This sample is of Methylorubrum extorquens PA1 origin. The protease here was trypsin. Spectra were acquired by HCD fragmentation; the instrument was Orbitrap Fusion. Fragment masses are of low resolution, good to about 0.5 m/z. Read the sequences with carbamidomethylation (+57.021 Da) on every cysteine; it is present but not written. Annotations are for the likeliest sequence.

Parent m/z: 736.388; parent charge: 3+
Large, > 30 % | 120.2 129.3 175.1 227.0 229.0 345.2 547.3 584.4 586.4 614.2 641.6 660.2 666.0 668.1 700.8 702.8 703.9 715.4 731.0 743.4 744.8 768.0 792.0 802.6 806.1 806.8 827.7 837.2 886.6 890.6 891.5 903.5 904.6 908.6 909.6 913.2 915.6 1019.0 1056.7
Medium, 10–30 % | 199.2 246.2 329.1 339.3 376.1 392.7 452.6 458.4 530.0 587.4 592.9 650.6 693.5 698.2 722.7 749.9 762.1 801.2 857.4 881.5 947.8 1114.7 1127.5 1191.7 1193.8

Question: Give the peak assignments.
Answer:
immonium F	120.2
y1	175.1
y2	246.2
b3	339.3
y3	345.2
y8++	452.6
y4	458.4
b5	547.3
y5	586.4
y5 iso1	587.4
y11-H2O++	592.9
y12++	650.6
b6	660.2
y6	715.4
y7	802.6
y8	903.5
y8 iso1	904.6
b8	908.6
b11	1191.7

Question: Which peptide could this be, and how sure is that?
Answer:
1. [-17.0265]-QVQHAITFPEGLTSEQIVAR, 99%